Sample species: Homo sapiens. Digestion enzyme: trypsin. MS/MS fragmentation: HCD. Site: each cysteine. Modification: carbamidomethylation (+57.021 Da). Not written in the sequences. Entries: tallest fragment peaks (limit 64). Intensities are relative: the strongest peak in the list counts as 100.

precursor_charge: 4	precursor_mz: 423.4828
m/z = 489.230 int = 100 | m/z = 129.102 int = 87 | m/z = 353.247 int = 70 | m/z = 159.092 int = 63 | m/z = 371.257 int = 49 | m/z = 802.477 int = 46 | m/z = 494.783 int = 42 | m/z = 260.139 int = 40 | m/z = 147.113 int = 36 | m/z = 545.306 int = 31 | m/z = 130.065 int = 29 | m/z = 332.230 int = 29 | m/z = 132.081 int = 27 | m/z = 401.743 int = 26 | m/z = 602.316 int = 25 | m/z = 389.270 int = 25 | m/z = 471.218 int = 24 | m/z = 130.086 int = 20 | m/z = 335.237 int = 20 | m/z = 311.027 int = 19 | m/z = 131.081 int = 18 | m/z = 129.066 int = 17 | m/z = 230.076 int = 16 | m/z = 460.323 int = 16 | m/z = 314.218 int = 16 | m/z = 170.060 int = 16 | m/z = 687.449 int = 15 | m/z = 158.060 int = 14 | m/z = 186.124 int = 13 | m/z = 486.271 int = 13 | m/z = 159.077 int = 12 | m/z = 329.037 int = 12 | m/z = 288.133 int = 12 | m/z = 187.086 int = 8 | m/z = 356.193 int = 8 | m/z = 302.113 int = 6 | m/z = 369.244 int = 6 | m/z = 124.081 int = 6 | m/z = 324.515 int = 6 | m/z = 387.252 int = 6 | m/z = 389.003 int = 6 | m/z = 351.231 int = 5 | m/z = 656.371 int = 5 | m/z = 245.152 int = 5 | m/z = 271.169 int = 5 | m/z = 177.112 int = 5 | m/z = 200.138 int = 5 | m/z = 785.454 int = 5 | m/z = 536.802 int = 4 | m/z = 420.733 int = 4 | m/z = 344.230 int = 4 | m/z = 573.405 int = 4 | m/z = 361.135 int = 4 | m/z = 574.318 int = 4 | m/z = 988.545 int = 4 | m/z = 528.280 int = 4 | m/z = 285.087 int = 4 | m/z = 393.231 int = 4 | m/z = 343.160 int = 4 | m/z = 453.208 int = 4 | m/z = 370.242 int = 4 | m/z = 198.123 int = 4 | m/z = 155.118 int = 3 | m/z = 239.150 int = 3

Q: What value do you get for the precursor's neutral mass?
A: From (m/z − 1.00728) × 4 we get 1689.902 Da.

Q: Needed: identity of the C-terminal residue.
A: Lysine, written K.

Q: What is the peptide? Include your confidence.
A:
1) KSASDLTWDNLKGKK (prob. 99%)

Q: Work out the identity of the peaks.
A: 147.113 -> y1, 332.230 -> y3, 460.323 -> y4, 573.405 -> y5, 687.449 -> y6, 344.230 -> y6++, 802.477 -> y7, 401.743 -> y7++, 988.545 -> y8, 494.783 -> y8++, 545.306 -> y9++, 489.230 -> b5, 602.316 -> b6, 129.102 -> y1-H2O, 130.086 -> y1-NH3, 314.218 -> y3-H2O, 785.454 -> y7-NH3, 393.231 -> y7-NH3++, 486.271 -> y8-NH3++, 198.123 -> b2-H2O, 356.193 -> b4-H2O, 471.218 -> b5-H2O, 574.318 -> a6, 131.081 -> int. SA-CO, 159.077 -> int. SA, 186.124 -> int. KG, 230.076 -> int. DN, 260.139 -> int. TW-CO, 288.133 -> int. TW, 302.113 -> int. WD, 343.160 -> int. DNL, 361.135 -> int. SASD, 159.092 -> immonium W

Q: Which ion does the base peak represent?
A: At m/z 489.230: b5, corresponding to the first 5 residues (KSASD), charge 1+.

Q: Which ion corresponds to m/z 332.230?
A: Assignment for m/z 332.230: y3, i.e. the last 3 residues (GKK), charge 1+.